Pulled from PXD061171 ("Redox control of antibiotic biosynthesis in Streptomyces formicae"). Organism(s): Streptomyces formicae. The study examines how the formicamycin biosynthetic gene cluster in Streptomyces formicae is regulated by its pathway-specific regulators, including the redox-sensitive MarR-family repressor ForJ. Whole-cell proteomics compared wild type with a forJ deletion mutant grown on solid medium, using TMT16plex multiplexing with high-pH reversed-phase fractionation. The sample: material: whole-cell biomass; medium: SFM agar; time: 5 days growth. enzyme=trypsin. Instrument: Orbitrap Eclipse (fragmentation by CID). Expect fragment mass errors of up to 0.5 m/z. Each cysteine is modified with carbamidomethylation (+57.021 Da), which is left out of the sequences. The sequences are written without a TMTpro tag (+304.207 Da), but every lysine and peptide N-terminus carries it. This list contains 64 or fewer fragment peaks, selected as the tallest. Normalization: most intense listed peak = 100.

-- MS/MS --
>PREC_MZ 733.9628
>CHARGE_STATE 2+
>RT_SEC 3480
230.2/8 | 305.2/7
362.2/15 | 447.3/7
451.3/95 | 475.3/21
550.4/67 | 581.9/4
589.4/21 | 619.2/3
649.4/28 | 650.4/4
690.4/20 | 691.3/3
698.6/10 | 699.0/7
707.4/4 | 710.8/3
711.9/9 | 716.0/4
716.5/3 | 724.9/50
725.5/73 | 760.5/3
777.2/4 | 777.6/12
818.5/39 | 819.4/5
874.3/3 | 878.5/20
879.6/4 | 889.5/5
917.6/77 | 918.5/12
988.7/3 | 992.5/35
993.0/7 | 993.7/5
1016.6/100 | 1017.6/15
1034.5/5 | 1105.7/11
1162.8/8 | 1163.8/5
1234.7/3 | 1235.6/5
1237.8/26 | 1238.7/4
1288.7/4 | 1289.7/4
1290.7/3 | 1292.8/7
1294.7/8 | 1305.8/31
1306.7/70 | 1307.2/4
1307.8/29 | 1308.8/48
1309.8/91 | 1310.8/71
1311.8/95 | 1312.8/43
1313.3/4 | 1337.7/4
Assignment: GINTQVVK [firm, 99%]
Modified residues: only the fixed ones
Monoisotopic mass: 1465.9114 Da
Mass error: -0.2 ppm
Share of listed intensity explained: 48%
Bond coverage: 7 of 7
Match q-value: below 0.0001
From protein: Large ribosomal subunit protein uL30 (rpmD, A0A291QDP3)
Residues: 30-37
Protein's organism: Streptomyces formicae
Assignments:
m/z 451.3: y(1)
m/z 550.4: y(2)
m/z 649.4: y(3)
m/z 777.6: y(4)
m/z 878.5: y(5)
m/z 992.5: y(6)
m/z 1105.7: y(7)
m/z 362.2: b(1)
m/z 475.3: b(2)
m/z 589.4: b(3)
m/z 690.4: b(4)
m/z 818.5: b(5)
m/z 917.6: b(6)
m/z 1016.6: b(7)
m/z 760.5: y(4)-NH3
m/z 447.3: a(2)
m/z 889.5: a(6)
m/z 724.9: prec-H2O^2+
m/z 650.4: y(3) M+1
m/z 691.3: b(4) M+1
m/z 819.4: b(5) M+1
m/z 879.6: y(5) M+1
m/z 918.5: b(6) M+1
m/z 1017.6: b(7) M+1